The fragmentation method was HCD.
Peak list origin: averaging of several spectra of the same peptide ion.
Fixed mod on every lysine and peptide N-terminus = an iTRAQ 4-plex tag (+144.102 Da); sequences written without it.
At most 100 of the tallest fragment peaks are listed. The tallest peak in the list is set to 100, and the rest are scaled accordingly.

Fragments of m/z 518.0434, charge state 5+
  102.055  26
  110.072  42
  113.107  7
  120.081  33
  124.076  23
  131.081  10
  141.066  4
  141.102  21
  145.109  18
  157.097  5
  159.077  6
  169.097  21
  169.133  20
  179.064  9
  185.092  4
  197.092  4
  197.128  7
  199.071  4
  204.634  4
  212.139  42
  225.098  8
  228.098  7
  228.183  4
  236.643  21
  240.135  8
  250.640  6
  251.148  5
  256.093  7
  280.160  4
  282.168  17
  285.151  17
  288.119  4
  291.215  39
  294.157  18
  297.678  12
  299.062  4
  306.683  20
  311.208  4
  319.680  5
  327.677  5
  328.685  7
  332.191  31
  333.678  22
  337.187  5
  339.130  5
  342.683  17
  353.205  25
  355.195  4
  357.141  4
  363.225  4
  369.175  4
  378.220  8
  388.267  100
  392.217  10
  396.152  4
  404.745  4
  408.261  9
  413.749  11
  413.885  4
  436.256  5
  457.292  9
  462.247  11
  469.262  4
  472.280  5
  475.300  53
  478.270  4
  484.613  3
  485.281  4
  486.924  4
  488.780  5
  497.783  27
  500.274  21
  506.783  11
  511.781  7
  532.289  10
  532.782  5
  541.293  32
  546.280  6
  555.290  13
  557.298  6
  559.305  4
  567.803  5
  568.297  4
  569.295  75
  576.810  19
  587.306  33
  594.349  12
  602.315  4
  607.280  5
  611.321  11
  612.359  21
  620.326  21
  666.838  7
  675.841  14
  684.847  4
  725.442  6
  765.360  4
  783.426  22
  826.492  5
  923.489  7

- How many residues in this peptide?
  A total of 21 residues.

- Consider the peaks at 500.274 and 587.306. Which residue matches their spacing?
  Gap: 87.032 | Match: serine (S) | Residue mass: 87.032

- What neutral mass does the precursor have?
  2585.181 Da, the result of (m/z minus 1.00728) times 5.

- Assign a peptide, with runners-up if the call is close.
  - HAFSPVAS(ph)VESAS(ph)GETLHSPK [highly likely, 85%]
- HAFSPVAS(ph)VES(ph)ASGETLHSPK [less likely, 10%]
The fragments leave the site open.

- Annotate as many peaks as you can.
  immonium E: 102.055
immonium H: 110.072
immonium F: 120.081
internal SA-CO: 131.081
internal SA-H2O: 141.066
tag ion: 145.109
internal SP-CO: 157.097
internal SA: 159.077
internal PV-CO: 169.133
internal SP: 185.092
internal PV: 197.128
internal HS: 225.098
b3²⁺: 250.640
internal LH: 251.148
b1: 282.168
b4-H2O²⁺: 285.151
internal ESA: 288.119
y1: 291.215
b4²⁺: 294.157
y4-H2O²⁺: 297.678
y4²⁺: 306.683
b5-H2O²⁺: 333.678
b5²⁺: 342.683
b2: 353.205
internal SPVA: 355.195
y5²⁺: 363.225
y2: 388.267
b6²⁺: 392.217
y6-H2O²⁺: 404.745
y6²⁺: 413.749
y3-H2O: 457.292
b8-H3PO4²⁺: 462.247
y7-H2O²⁺: 469.262
a3: 472.280
y3: 475.300
y7²⁺: 478.270
b3: 500.274
y8²⁺: 506.783
b9-H3PO4²⁺: 511.781
y9-H3PO4²⁺: 541.293
a4: 559.305
b4-H2O: 569.295
y10-H3PO4²⁺: 576.810
b4: 587.306
y4-H2O: 594.349
y4: 612.359
y11-H3PO4²⁺: 620.326
y12-H3PO4²⁺: 684.847
y5: 725.442
b6: 783.426
y6: 826.492
b8-H3PO4: 923.489

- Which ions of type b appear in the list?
  b1, b2, b3, b4, b5 and b6.

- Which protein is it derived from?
  Alpha-2-HS-glycoprotein (Ahsg, P29699), residues 302 to 322.

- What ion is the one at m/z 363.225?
  That peak, m/z 363.225, is y5²⁺: the last 5 residues (LHSPK), charge 2+.

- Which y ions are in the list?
  y1, y2, y3, y4, y5, y6, y7 and y8.